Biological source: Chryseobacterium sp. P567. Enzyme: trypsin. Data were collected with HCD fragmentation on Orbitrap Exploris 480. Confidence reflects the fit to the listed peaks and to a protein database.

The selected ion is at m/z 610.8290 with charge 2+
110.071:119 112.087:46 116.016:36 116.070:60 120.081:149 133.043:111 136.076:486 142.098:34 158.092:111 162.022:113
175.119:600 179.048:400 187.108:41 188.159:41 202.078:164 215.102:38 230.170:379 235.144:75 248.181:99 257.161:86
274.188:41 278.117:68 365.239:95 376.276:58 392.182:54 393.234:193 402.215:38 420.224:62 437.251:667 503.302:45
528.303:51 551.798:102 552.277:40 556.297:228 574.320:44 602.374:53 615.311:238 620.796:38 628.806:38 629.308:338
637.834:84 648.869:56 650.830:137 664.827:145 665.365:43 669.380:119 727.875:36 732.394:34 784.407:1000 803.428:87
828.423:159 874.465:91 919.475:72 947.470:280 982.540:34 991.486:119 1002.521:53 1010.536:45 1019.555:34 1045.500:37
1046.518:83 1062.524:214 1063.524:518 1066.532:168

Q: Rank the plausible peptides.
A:
#1 [TMT6plex]-YYIDYVR | 0.99

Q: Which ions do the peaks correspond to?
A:
* 175.12 = y1
* 274.19 = y2
* 437.25 = y3
* 552.28 = y4
* 665.37 = y5
* 828.42 = y6
* 393.23 = b1
* 556.30 = b2
* 669.38 = b3
* 784.41 = b4
* 947.47 = b5
* 158.09 = y1-NH3
* 257.16 = y2-NH3
* 420.22 = y3-NH3
* 365.24 = a1
* 528.30 = a2
* 919.48 = a5
* 392.18 = YID internal
* 112.09 = immonium R-NH3
* 136.08 = immonium Y
* 230.17 = intact tag

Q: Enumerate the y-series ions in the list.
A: y1, y2, y3, y4, y5 and y6.

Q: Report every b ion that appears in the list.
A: b1, b2, b3, b4 and b5.

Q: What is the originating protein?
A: Glycoside hydrolase family 16 protein (EG352_01750, A0AAD1DTA7, Chryseobacterium indologenes), residues 258 to 264; number of other genes with the same peptide: 1.